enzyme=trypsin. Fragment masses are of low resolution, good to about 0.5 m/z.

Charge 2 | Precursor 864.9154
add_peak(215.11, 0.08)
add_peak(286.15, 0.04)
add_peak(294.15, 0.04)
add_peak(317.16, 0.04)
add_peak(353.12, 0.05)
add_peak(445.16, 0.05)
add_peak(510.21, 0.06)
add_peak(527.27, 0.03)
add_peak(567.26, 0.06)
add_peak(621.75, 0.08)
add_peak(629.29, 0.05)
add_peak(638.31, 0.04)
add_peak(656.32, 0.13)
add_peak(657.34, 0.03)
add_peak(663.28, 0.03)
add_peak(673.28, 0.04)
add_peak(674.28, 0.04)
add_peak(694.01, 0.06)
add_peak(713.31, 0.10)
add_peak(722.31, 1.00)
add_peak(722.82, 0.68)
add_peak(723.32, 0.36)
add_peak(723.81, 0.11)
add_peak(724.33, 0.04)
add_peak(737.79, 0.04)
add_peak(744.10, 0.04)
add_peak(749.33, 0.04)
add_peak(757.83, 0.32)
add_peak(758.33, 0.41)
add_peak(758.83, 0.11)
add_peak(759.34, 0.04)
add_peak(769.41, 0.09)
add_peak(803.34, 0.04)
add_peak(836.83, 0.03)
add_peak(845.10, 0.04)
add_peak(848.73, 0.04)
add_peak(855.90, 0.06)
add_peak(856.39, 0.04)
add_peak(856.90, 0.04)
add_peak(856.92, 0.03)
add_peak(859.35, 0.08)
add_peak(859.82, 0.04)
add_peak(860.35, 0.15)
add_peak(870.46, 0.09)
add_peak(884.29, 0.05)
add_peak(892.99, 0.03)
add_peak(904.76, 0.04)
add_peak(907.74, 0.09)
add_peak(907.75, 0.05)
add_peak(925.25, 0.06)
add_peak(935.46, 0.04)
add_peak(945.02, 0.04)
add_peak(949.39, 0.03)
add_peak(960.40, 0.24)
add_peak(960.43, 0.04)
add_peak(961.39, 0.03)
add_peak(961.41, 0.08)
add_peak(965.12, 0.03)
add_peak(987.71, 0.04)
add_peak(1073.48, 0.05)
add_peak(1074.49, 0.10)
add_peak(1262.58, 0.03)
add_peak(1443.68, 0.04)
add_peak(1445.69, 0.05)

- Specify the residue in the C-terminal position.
  Arginine (R)

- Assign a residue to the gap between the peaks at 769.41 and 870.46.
  Between the peaks lies a gap of 101.05, matching threonine (T), for which the residue mass is 101.05.

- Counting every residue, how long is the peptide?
  Its length is 15 residues.

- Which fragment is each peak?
  510.21 y4
673.28 y5
859.35 y7
960.40 y8
1073.48 y9
1443.68 y12
722.31 y12^2+
758.33 y13^2+
215.11 b2
286.15 b3
656.32 b6
769.41 b7
870.46 b8
713.31 y12-H2O^2+
638.31 b6-H2O
855.90 precursor-H2O^2+
657.34 b6 iso1

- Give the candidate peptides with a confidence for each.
  TLAPSWLTGEYYGDR (very strong)

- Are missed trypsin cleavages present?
  Missed sites: 0.

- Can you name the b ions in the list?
  b2, b3, b6, b7 and b8.

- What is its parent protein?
  Chloroplast light-harvesting complex I protein Lhca1 (A4QPI5), residues 356 to 370.